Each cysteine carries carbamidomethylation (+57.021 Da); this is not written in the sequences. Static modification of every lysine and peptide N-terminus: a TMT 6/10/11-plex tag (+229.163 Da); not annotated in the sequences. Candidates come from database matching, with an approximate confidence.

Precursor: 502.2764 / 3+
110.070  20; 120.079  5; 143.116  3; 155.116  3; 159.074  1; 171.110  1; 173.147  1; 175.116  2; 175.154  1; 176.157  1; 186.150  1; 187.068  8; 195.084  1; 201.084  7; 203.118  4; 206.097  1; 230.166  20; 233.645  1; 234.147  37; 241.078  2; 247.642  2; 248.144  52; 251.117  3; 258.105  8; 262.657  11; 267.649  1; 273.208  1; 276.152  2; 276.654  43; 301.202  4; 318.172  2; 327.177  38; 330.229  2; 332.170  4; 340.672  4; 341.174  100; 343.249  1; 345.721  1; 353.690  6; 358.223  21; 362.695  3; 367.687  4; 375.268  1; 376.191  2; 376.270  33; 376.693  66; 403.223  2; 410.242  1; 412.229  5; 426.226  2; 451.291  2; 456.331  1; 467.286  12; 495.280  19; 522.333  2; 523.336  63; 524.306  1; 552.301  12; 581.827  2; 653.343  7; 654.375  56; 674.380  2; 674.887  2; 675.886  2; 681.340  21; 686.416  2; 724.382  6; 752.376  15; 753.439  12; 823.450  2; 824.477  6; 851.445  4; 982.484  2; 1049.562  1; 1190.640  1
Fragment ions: {"376.270": "y1 +K", "523.336": "y2 +F", "654.375": "y3 +M", "753.439": "y4 +V", "824.477": "y5 +A", "301.202": "b1 +A", "358.223": "b2 +G", "495.280": "b3 +H", "248.144": "b3^2", "552.301": "b4 +G", "276.654": "b4^2", "681.340": "b5 +E", "341.174": "b5^2", "752.376": "b6 +A", "376.693": "b6^2", "851.445": "b7 +V", "426.226": "b7^2", "982.484": "b8 +M", "267.649": "b4-H2O^2", "332.170": "b5-H2O^2", "367.687": "b6-H2O^2", "273.208": "a1", "330.229": "a2", "467.286": "a3", "524.306": "a4", "653.343": "a5", "724.382": "a6", "823.450": "a7", "143.116": "internal AV-CO", "159.074": "internal GE-CO", "171.110": "internal AV", "187.068": "internal GE", "195.084": "internal GH", "201.084": "internal EA", "258.105": "internal GEA", "110.070": "immonium H", "120.079": "immonium F", "230.166": "whole tag"}
Top candidate: AGHGEAVMFK
Match probability: 99%
Calculated monoisotopic mass: 1503.8274 Da; Intensity explained: 80%; Bonds covered: 9 of 9; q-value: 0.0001; Precursor neutral mass: 1503.807 Da

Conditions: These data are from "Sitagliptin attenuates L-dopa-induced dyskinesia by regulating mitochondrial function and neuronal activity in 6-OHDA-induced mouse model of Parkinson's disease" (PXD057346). This sample is of Mus musculus origin. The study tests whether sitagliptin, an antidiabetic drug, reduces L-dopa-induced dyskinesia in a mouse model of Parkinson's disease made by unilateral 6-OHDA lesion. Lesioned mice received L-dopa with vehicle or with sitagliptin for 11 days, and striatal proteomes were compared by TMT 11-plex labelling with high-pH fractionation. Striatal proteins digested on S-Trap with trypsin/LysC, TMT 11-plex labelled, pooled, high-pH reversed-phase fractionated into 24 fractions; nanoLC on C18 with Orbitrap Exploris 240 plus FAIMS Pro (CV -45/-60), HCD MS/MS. For digestion, trypsin was used. Fragmentation was carried out by HCD, with Orbitrap Exploris 240 as the instrument.